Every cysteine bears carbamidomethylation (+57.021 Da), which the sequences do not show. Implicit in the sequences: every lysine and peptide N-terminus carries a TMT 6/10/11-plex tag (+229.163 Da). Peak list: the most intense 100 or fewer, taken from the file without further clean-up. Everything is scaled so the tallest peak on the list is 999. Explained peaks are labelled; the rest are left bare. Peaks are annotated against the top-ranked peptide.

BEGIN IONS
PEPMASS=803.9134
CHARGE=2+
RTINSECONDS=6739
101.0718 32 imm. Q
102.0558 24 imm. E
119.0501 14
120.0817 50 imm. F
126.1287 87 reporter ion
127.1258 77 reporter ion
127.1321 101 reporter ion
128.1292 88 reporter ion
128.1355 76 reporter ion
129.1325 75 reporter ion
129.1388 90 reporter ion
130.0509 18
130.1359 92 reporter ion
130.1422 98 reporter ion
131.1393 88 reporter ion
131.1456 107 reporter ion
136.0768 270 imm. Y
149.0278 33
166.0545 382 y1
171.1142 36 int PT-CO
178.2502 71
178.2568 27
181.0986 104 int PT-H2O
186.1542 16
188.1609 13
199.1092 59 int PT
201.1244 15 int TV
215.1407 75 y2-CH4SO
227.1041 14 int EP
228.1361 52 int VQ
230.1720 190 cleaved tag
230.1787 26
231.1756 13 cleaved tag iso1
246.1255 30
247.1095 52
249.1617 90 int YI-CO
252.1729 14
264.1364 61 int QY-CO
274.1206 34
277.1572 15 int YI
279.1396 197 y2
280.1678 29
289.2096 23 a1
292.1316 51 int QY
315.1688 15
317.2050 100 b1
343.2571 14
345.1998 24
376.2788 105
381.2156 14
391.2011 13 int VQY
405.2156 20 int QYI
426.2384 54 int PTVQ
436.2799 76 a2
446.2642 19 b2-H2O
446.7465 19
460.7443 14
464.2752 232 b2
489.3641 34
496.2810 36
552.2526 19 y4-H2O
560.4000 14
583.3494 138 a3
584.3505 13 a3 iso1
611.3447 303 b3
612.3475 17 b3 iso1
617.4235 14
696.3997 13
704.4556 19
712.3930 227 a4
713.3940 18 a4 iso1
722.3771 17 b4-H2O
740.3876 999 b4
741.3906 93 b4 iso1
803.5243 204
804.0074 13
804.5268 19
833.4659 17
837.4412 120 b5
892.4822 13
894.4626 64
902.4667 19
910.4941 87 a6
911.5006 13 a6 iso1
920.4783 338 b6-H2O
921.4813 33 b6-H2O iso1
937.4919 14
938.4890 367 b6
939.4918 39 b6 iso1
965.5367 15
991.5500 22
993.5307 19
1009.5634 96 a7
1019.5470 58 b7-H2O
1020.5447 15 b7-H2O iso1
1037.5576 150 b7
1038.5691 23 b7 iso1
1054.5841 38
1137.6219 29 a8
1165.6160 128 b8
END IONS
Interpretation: SFFEPTVQYIM(+15.99) [almost certain]
Calculated mass: 1605.7952 Da
Error: +10.6 ppm
Protein match: Nucleoside diphosphate kinase (ndk, B8FZD1)
Location: 56-66
Species: Desulfitobacterium hafniense
Cleavage: one end was not made by the enzyme

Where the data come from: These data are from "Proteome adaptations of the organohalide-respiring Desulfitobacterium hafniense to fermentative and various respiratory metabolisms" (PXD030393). Sample source (organism): Desulfitobacterium hafniense DCB-2. Recorded for this sample: strain: DCB-2; material: cells; extract: OFF-Gel peptide fraction; fraction: 01. The protease here was trypsin. The spectra come from Orbitrap Fusion Lumos, and fragmentation was by HCD.